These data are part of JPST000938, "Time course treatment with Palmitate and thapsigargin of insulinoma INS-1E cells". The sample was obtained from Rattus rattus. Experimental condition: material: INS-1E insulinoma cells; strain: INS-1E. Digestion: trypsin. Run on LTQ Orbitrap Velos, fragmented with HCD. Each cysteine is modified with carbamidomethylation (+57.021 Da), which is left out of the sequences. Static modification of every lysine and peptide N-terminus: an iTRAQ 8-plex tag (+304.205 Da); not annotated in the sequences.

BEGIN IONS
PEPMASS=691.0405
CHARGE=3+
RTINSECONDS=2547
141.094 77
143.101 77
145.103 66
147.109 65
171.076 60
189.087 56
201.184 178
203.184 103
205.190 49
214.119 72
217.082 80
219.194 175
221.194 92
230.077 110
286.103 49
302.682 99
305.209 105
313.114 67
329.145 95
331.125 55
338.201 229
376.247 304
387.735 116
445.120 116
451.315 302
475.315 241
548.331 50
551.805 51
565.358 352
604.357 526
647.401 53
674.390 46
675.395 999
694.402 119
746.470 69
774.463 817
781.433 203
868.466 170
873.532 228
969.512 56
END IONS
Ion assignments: 171.076 -> internal-TS-H2O; 189.087 -> internal-TS; 214.119 -> internal-VN; 217.082 -> internal-DT; 230.077 -> internal-ND; 305.209 -> intact tag; 313.114 -> internal-NDT-H2O; 329.145 -> internal-VND; 331.125 -> internal-NDT; 376.247 -> b1; 451.315 -> y1; 475.315 -> b2; 548.331 -> y2-NH3; 565.358 -> y2; 604.357 -> b3; 647.401 -> a4; 675.395 -> b4; 694.402 -> y3; 746.470 -> a5; 774.463 -> b5; 781.433 -> y4; 868.466 -> y5; 873.532 -> b6; 969.512 -> y6
Potential peptides:
#1 AVEAVVNDTSSENK 0.99
Theoretical neutral mass: 2070.1054 Da | Share of listed intensity explained: 77% | Cleavages seen: 12 of 13 | Measured neutral mass: 2070.100 Da | Order not shown by the fragments: N7-D8